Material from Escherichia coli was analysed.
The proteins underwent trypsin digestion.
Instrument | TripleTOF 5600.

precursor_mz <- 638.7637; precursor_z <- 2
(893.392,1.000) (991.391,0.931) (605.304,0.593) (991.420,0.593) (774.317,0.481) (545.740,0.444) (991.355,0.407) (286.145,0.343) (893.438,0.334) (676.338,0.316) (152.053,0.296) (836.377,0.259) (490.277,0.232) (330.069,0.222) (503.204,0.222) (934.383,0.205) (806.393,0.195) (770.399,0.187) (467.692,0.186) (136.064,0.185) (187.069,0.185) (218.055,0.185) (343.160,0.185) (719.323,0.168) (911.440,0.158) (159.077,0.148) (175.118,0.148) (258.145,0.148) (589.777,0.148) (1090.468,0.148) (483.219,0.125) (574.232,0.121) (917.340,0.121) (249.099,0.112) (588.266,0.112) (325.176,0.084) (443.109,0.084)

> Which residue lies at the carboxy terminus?
Arginine, symbol R.

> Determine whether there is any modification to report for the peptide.
Affirmative: carbamidomethylation on C5 and phosphorylation on S8.

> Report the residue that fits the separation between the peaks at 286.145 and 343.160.
The residue matching the gap of 57.015 is glycine (G), residue mass 57.021.

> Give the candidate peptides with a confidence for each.
DAVGC[+57.0215]ADS[+79.9663]FVR
Conf.: almost certain

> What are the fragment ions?
y1 +R = 175.118, y4 +S[+79.9663]FV = 588.266, y6 +AD = 774.317, y8 +GC[+57.0215] = 991.355, b2 +DA = 187.069, b3 +V = 286.145, b4 +G = 343.160, b6 +C[+57.0215]A = 574.232, y4-H3PO4 = 490.277, y5-H3PO4 = 605.304, y6-H3PO4 = 676.338, y7-H3PO4 = 836.377, y7-NH3 = 917.340, y8-H3PO4 = 893.392, a2 = 159.077, a3 = 258.145, precursor-H3PO4²⁺ = 589.777

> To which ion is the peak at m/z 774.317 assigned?
The peak at m/z 774.317 is y6: the last 6 residues (ADSFVR), charge 1+.

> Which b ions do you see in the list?
b2, b3, b4 and b6.

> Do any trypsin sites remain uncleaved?
None present.

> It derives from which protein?
Uncharacterized protein YgaM (ygaM, P0ADQ9), residues 73 to 83.